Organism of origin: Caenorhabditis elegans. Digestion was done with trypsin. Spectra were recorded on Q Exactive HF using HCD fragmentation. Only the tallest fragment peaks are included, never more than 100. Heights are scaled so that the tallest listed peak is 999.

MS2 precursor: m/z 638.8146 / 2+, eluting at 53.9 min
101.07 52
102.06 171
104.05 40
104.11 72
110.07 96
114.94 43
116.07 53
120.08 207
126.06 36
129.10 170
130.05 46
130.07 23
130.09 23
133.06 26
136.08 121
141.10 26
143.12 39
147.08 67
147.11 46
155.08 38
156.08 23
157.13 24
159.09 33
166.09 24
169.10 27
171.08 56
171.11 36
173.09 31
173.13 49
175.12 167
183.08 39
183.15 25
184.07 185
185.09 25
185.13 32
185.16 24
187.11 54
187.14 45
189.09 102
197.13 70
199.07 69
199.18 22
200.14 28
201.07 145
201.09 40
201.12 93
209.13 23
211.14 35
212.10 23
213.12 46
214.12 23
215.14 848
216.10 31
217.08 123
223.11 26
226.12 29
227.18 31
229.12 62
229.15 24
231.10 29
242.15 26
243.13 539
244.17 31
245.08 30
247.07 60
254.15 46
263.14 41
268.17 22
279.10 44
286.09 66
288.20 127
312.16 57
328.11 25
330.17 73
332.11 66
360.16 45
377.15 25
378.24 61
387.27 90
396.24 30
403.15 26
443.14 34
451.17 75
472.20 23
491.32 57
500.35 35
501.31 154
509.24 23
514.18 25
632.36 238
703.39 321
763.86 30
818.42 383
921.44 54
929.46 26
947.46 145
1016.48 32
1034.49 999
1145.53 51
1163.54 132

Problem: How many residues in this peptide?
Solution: It has 11 residues.

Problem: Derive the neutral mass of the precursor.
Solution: Neutral mass = 2 × (m/z − 1.00728) = 1275.615 Da.

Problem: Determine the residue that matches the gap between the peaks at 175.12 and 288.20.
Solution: The gap is 113.08, which matches leucine or isoleucine (L/I), residue mass 113.08.

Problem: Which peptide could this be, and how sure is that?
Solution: LESEDAMNVLR (confidence 99%)

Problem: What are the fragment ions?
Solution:
102.06  immonium E
104.05  immonium M
175.12  y1
189.09  internal ES-CO
199.07  internal ES-H2O
214.12  internal NV
215.14  a2
217.08  internal ES
243.13  b2
245.08  internal ED
288.20  y2
312.16  b3-H2O
330.17  b3
332.11  internal SED
387.27  y3
403.15  internal SEDA
501.31  y4
509.24  y9-NH3^2+
632.36  y5
703.39  y6
818.42  y7
929.46  y8-H2O
947.46  y8
1016.48  y9-H2O
1034.49  y9
1145.53  y10-H2O
1163.54  y10

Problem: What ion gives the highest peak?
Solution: m/z 1034.49 corresponds to y9, i.e. the last 9 residues (SEDAMNVLR), charge 1+.